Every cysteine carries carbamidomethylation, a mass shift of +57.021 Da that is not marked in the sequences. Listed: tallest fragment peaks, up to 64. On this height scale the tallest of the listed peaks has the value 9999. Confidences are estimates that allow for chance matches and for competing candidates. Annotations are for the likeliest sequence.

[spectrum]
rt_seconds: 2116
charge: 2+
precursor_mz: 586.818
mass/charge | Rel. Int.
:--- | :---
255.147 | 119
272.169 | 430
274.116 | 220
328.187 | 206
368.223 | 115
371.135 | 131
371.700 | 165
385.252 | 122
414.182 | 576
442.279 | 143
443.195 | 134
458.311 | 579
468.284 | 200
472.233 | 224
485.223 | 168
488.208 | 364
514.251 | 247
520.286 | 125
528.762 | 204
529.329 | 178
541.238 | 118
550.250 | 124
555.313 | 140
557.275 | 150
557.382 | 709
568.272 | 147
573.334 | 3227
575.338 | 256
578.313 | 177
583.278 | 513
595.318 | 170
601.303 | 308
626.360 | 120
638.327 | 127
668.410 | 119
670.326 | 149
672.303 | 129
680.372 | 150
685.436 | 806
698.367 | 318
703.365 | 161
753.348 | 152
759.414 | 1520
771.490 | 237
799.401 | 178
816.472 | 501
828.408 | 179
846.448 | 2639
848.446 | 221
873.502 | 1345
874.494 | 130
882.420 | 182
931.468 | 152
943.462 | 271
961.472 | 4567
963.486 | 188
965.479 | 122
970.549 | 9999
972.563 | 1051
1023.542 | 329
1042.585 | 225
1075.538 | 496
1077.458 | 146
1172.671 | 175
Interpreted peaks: int PGMQ (414.182); y4 (458.311); b5 (488.208); y5 (557.382); precursor-17^2 (578.313); y6-17 (668.410); y6 (685.436); y7 (816.472); b8 (828.408); y8 (873.502); y9 (970.549)
Peptide call: MAPGMQVLVAR, probability 99%
Molecular formula: C50H89N15O13S2
Calculated mass: 1171.6206 Da
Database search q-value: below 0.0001
Order taken from the database: M1-A2, V9-R11
Probable co-eluting peptide: VLDSWSTIPR [z=2] - b3 (328.187); y5 (573.334); b5 (601.303); y6 (759.414); y7 (846.448); y8 (961.472)

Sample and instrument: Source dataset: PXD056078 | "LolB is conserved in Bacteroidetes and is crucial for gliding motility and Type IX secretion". The analysed material came from Flavobacterium johnsoniae. enzyme=trypsin. The spectra were recorded on timsTOF Pro.